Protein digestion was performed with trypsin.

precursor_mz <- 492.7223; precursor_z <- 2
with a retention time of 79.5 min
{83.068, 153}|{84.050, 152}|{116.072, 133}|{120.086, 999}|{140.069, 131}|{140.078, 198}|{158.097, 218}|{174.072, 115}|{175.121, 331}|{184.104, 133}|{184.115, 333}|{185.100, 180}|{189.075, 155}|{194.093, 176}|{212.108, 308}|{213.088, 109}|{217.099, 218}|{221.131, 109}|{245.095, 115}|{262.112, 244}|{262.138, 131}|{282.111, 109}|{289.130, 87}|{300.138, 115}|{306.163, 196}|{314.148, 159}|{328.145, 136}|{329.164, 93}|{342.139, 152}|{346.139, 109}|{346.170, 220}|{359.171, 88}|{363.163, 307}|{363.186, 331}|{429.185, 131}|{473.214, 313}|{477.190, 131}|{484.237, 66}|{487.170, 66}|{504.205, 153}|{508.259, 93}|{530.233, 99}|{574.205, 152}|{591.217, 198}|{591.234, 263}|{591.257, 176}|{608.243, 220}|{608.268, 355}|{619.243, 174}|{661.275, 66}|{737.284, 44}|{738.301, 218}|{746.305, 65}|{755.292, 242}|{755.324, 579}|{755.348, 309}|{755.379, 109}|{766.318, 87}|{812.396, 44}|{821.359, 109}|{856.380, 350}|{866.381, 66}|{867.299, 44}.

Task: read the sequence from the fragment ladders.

The precursor ion at m/z 492.7223 carries charge 2+, so its neutral mass is 983.430 Da.

The y-ion series, read from the C-terminus, with a start of 19.018 (water plus a proton):
y1 175.121: +156.103 = R
y2 306.163: +131.042 = M
y3 363.186: +57.023 = G
y5 608.268: +245.082 = perhaps M + N (order unknown)
y6 755.324: +147.056 = F
y7 856.380: +101.056 = T
From the last y ion to the whole peptide (MH+): 128.06 = Q

From these steps alone: QTF<245.082>GMR.

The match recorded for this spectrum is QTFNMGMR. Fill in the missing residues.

Gap 245.082 -> NM (245.083)
The peptide's calculated mass is 983.432 Da.

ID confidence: 99%
Assignments: 175.121 y(1), 212.108 b(2)-H2O, 213.088 b(2)-NH3, 289.130 y(2)-NH3, 306.163 y(2), 359.171 b(3)-H2O, 363.186 y(3), 473.214 b(4)-H2O, 477.190 y(4)-NH3, 591.234 y(5)-NH3, 608.268 y(5), 661.275 b(6)-H2O, 738.301 y(6)-NH3, 755.324 y(6), 856.380 y(7)